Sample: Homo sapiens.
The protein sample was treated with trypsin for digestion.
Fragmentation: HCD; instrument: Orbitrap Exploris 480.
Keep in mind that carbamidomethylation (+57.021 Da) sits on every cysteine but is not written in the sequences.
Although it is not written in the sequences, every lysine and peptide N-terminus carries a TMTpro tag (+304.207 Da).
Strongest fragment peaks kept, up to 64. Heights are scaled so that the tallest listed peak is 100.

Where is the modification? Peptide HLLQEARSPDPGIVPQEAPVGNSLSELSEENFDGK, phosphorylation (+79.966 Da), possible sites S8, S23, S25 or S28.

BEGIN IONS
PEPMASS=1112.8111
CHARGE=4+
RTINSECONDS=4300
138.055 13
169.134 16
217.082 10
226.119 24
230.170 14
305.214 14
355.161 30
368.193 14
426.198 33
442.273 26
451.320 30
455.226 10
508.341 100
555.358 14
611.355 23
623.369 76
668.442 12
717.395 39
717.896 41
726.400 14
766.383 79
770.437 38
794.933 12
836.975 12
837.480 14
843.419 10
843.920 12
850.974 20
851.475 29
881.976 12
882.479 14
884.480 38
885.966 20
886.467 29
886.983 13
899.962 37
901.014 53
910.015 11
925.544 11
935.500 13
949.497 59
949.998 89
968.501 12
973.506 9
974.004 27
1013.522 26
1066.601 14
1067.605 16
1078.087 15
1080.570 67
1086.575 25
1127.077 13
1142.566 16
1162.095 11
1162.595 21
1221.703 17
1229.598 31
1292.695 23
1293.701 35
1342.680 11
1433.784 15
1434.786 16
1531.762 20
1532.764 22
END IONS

The assignment to S8 agrees with b10++ at 766.383, b13++ at 899.962 and b14++ at 949.497, while the assignment to S23 does not. Supporting ion data: b10++ at 766.383, b13++ at 899.962 and b14++ at 949.497. Fit: S8, not S25. The modification must be on S8, not on S28, to fit b10++ at 766.383, b13++ at 899.962 and b14++ at 949.497. The modification resides on S8; written in full, HLLQEARS[Phospho]PDPGIVPQEAPVGNSLSELSEENFDGK.

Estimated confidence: 99%
What each peak is: 217.082 int SE; 226.119 int PQ; 305.214 intact tag; 355.161 int PQE; 368.193 int PVGN; 426.198 int PQEA; 442.273 b1; 451.320 y1; 455.226 int PVGNS; 508.341 y2; 555.358 b2; 611.355 b8-H3PO4++; 623.369 y3; 668.442 b3; 717.395 b10-H3PO4++; 717.896 b10-H3PO4++ isotope; 766.383 b10++; 770.437 y4; 843.419 b12++; 843.920 b12++ isotope; 850.974 b13-H3PO4++; 851.475 b13-H3PO4++ isotope; 884.480 y5; 899.962 b13++; 925.544 b5; 949.497 b14++; 949.998 b14++ isotope; 1013.522 y6; 1142.566 y7; 1162.095 b18++; 1162.595 b18++ isotope; 1221.703 b8-H3PO4; 1229.598 y8; 1342.680 y9; 1433.784 b10-H3PO4; 1434.786 b10-H3PO4 isotope; 1531.762 b10; 1532.764 b10 isotope